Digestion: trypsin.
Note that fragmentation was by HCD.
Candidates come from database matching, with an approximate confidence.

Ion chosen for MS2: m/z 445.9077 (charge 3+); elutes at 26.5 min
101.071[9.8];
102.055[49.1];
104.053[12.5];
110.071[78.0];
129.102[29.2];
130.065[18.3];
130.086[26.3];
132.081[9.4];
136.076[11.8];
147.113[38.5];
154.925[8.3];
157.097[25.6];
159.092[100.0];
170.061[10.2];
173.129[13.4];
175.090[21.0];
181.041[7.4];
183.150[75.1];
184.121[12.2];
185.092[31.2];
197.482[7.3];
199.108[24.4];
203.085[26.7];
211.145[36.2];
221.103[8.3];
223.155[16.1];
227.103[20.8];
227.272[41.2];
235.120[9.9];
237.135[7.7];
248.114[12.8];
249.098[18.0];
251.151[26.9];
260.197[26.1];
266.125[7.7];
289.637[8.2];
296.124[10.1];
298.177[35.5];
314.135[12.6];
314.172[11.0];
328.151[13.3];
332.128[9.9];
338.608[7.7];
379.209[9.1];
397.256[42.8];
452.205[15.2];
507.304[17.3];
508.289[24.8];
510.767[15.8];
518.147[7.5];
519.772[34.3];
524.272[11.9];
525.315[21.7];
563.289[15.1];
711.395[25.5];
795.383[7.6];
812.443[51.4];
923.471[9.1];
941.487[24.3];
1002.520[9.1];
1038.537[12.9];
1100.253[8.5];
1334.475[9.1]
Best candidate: PLSPETWQHLK
Reliability: confident
Molecular formula: C62H94N16O17; Matched intensity: 75%; Cleavages seen: 9 of 10; Neutral mass: 1334.701 Da
Fragment assignments: 101.071 is Q immonium, 102.055 is E immonium, 110.071 is H immonium, 129.102 is y1-H2O, 130.086 is y1-NH3, 147.113 is y1, 157.097 is int. SP-CO, 159.092 is W immonium, 183.150 is a2, 185.092 is int. SP, 199.108 is int. PE-CO, 211.145 is b2, 223.155 is int. HL-CO, 227.103 is int. PE, 251.151 is int. HL, 260.197 is y2, 266.125 is int. QH, 296.124 is int. SPE-H2O, 298.177 is b3, 314.135 is int. SPE, 328.151 is int. PET, 379.209 is int. QHL, 397.256 is y3, 452.205 is int. WQH, 507.304 is y4-H2O, 508.289 is y4-NH3, 510.767 is y8-H2O 2+, 519.772 is y8 2+, 524.272 is b5, 525.315 is y4, 563.289 is y9 2+, 711.395 is y5, 812.443 is y6, 923.471 is y7-H2O, 941.487 is y7, 1038.537 is y8